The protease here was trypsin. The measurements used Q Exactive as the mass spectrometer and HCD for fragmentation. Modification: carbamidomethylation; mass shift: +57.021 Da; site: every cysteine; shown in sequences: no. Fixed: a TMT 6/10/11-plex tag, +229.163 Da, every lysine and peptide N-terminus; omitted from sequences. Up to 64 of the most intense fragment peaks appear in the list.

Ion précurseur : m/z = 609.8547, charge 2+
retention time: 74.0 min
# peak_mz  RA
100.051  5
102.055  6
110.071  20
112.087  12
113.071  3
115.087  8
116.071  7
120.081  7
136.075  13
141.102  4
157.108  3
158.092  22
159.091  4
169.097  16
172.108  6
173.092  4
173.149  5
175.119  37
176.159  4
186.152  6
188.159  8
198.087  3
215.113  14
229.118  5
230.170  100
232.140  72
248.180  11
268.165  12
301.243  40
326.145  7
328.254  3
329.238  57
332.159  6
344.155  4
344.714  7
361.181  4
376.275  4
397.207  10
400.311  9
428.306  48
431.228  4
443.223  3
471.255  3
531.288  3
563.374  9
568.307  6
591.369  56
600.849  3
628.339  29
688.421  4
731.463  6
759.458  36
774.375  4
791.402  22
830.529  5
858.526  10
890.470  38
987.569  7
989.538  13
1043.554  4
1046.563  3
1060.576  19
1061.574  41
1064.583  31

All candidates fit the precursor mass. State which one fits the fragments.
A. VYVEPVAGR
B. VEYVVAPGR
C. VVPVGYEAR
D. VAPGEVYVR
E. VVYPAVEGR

Option: E; peptide: VVYPAVEGR. For the b and y ions, the match counts are 7 for A, 5 for B, 5 for C, 3 for D and 14 for E.

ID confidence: 99%
Peak annotations:
102.055 → imm. E
112.087 → imm. R-NH3
136.075 → imm. Y
141.102 → PA-CO internal
157.108 → y1-H2O
158.092 → y1-NH3
169.097 → PA internal
175.119 → y1
215.113 → y2-NH3
229.118 → VE internal
230.170 → tag ion
232.140 → y2
268.165 → PAV internal
301.243 → a1
329.238 → b1
332.159 → YPA internal
344.155 → y3-NH3
361.181 → y3
397.207 → PAVE internal
400.311 → a2
428.306 → b2
431.228 → VYPA internal
443.223 → y4-NH3
531.288 → y5
563.374 → a3
591.369 → b3
600.849 → precursor-H2O 2+
628.339 → y6
688.421 → b4
731.463 → a5
759.458 → b5
774.375 → y7-NH3
791.402 → y7
830.529 → a6
858.526 → b6
890.470 → y8
987.569 → b7